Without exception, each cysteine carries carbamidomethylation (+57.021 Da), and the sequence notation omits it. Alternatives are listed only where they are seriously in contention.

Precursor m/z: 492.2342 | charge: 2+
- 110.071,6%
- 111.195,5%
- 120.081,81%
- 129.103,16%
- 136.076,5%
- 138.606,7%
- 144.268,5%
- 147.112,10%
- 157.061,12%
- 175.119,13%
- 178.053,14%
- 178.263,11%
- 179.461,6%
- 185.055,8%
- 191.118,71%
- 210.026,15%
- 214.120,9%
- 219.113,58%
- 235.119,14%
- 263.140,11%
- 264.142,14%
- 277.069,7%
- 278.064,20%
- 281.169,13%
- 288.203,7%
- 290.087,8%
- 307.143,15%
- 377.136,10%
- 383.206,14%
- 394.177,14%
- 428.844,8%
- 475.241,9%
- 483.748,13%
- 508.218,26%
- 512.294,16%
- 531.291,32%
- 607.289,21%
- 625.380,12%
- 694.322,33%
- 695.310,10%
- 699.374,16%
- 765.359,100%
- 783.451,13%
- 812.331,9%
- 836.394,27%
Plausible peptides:
1) FAASVNSCK (confident)
Chemical formula: C41H66N12O14S | Precursor error: -0.4 ppm | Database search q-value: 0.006 | Source protein: Protein claret segregational (ncd, P20480) | Residues: 663-671 | Species: Drosophila melanogaster | Observed mass: 982.454 Da
Ions assigned:
120.08 imm. F
129.10 y1-18
147.11 y1
191.12 a2
214.12 internal VN
219.11 b2
307.14 y2
394.18 y3
508.22 y4
607.29 y5
694.32 y6
765.36 y7
836.39 y8

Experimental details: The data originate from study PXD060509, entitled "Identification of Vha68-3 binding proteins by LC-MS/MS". The origin of the sample is Drosophila melanogaster. Sample conditions: strain: S2 cell line; material: cells; extract: anti-HA immunoprecipitate, in-gel digest. Proteolysis: trypsin. The instrument used was Orbitrap Fusion Lumos. These are deconvoluted peaks, so an ion of higher charge, the precursor included, can appear at its 1+ m/z.